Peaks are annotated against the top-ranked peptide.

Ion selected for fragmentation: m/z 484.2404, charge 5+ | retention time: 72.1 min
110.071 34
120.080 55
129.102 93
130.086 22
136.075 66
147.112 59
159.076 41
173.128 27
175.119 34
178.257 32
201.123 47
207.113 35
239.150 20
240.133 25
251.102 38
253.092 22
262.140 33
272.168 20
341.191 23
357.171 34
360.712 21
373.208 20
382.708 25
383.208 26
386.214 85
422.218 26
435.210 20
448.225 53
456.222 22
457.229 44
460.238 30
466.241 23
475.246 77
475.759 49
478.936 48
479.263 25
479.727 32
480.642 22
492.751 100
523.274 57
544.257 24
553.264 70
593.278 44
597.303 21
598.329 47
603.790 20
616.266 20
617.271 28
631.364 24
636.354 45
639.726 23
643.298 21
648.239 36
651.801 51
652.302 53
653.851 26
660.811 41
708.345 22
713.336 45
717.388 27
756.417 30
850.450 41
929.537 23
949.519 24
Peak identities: 110.071 (H immonium), 120.080 (F immonium), 129.102 (y1-H2O+), 130.086 (y1-NH3+), 147.112 (y1+), 159.076 (a2+), 173.128 (int(VT-CO)), 201.123 (int(VT)), 253.092 (int(DH)), 341.191 (y3+), 357.171 (b6++), 422.218 (y7++), 448.225 (b8-H2O++), 456.222 (y4+), 457.229 (b8++), 479.727 (y8++), 480.642 (precursor-H2O^5), 492.751 (b9++), 544.257 (y9-H2O++), 553.264 (y9++), 593.278 (y5+), 597.303 (b12-H2O++), 603.790 (y10++), 651.801 (y12-H2O++), 652.302 (y12-NH3++), 660.811 (y12++), 708.345 (y13-H2O++), 713.336 (b6+)
Proposed peptide: DANKFHVTALGGTFDHIHDGHK (0.99)
Chemical formula: C107H157N33O32 | Precursor error: -0.7 ppm

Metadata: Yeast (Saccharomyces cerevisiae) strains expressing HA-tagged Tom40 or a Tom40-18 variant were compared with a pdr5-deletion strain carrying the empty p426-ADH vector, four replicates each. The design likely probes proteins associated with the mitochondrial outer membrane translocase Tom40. Recorded for this sample: organism: Saccharomyces cerevisiae. Digested with trypsin. Fragmentation: HCD.